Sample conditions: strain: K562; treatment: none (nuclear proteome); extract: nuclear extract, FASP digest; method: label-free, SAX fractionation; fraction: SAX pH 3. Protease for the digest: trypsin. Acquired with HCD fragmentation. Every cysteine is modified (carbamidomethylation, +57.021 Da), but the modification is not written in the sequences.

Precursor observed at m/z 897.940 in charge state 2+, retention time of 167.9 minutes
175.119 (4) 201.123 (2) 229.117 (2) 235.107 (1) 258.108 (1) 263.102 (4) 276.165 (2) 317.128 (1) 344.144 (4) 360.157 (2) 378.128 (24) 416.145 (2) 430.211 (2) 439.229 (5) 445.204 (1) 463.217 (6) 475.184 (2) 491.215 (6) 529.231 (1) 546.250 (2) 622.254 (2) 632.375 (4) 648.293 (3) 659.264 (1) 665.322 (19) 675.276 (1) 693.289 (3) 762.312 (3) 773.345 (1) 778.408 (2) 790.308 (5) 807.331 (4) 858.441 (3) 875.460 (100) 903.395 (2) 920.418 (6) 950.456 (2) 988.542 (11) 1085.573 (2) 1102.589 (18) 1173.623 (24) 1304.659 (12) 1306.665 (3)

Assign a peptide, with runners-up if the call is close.
FDDLMANIPLPEYTR
Estimated probability: 99%
Not ruled out: none

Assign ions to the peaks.
175.119	y1+
201.123	int DL-CO
229.117	int DL
235.107	a2+
263.102	b2+
276.165	y2+
317.128	int MAN
344.144	int DDL
360.157	int DLM
378.128	b3+
430.211	int LMAN
439.229	y3+
463.217	a4+
475.184	int DDLM
491.215	b4+
622.254	b5+
648.293	y5-NH3+
665.322	y5+
675.276	b6-H2O+
693.289	b6+
778.408	y6+
790.308	b7-NH3+
807.331	b7+
858.441	y7-NH3+
875.460	y7+
903.395	b8-NH3+
920.418	b8+
988.542	y8+
1102.589	y9+
1173.623	y10+
1304.659	y11+

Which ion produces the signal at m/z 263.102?
The ion at m/z 263.102 is b2+, corresponding to the first 2 residues (FD), charge 1+.

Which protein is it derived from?
Lysine-specific demethylase 3A (KDM3A, Q9Y4C1), residues 1062 to 1076.

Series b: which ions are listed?
b2, b3, b4, b5, b6, b7 and b8.